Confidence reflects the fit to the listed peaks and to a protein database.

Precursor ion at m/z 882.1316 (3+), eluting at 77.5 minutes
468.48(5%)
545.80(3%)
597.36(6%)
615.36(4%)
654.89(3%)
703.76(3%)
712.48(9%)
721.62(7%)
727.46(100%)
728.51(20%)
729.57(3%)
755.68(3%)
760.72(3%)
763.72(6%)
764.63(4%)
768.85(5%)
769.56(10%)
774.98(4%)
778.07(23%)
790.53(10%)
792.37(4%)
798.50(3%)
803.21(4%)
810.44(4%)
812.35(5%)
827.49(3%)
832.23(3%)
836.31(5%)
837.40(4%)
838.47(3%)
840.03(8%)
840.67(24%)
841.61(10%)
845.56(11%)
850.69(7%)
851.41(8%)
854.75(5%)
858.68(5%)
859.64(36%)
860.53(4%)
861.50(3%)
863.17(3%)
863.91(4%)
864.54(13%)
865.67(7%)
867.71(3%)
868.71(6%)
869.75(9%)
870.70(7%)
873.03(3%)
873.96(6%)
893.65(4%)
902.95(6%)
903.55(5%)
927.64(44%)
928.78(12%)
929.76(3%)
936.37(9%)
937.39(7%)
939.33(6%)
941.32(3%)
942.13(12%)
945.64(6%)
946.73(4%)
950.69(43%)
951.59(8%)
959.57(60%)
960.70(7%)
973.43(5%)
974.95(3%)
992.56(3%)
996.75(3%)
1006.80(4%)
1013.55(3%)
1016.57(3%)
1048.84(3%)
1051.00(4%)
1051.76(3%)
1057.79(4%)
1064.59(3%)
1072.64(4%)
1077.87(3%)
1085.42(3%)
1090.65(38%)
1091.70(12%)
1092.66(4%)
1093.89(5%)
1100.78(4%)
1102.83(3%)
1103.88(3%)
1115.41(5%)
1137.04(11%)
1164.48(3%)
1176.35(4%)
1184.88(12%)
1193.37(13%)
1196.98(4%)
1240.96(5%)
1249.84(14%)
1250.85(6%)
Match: EFPKLPELNEEDLYSIPQEILK
Reliability: almost certain, 99%
Mods: none
Theoretical neutral mass: 2643.3684 Da
Precursor error: +1.7 ppm
Bonds covered: 10 of 21
Protein match: Beta sliding clamp (dnaN, Q18C88)
Location: 114-135
Protein's organism: Clostridioides difficile
Measured neutral mass: 2643.373 Da
Order not shown by the fragments: E1-F2, P3-L5, E7-L13, P17-E19
Interpreted peaks:
597.36	b5-H2O
615.36	b5
712.48	b6
727.46	y6
728.51	y6 isotope
778.07	b13++
790.53	y20+++
840.67	y7
859.64	b14++
927.64	y8
928.78	y8 isotope
950.69	b16-H2O++
959.57	b16++
1090.65	y9
1091.70	y9 isotope
1137.04	b19++
1184.88	y20++
1193.37	b20++
1249.84	b21++

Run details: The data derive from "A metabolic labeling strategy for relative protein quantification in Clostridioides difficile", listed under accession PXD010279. Organism of origin: Clostridioides difficile 630. Sample conditions: strain: 630Δerm; material: cells; extract: cytosolic protein fraction; medium: brain heart infusion (BHI) complex medium; time: late exponential phase; internal standard: 15N-labelled cells grown on 15N-CDCM. Digestion of the proteins employed trypsin. Spectra were recorded on LTQ Orbitrap Velos using CID fragmentation. Expect fragment mass errors of up to 0.5 m/z.